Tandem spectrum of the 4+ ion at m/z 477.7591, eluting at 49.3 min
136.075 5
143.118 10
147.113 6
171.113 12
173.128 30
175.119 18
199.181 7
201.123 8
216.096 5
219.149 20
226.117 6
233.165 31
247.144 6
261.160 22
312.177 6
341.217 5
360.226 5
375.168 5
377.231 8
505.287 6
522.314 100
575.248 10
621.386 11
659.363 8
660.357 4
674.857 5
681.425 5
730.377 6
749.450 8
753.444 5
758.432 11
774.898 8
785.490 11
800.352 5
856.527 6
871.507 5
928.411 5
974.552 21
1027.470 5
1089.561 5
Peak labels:
143.118	internal VA-CO
171.113	internal VA
175.119	y1+
219.149	internal FV-CO
226.117	internal PQ
233.165	a2+
247.144	internal FV
261.160	b2+
312.177	y2+
360.226	b3+
375.168	internal MKD
505.287	y4-NH3+
522.314	y4+
621.386	y5+
674.857	y11++
730.377	y12-H2O++
749.450	y6+
774.898	y13++
974.552	y8+
1089.561	y9+
Likeliest peptide: IFVAEMKDPQQVPIHR (0.99)
Mass error: -0.8 ppm | Explained intensity: 67% | Cleavages seen: 10 of 15 | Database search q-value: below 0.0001 | Order not fixed by the main ion series: I1-F2, A4-E5, M6-K7, P9-Q10, P13-I14

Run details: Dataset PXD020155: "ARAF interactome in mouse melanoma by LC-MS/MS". organism=Mus musculus. Conditions of this sample: strain: NRAS-mutated mouse melanoma cells; material: cultured melanoma cells; medium: HAM F-12 with 10% fetal bovine serum; extract: anti-ARAF immunoprecipitation, on-bead tryptic digest. Enzyme used for proteolysis: trypsin. Acquired on Q Exactive HF-X with HCD.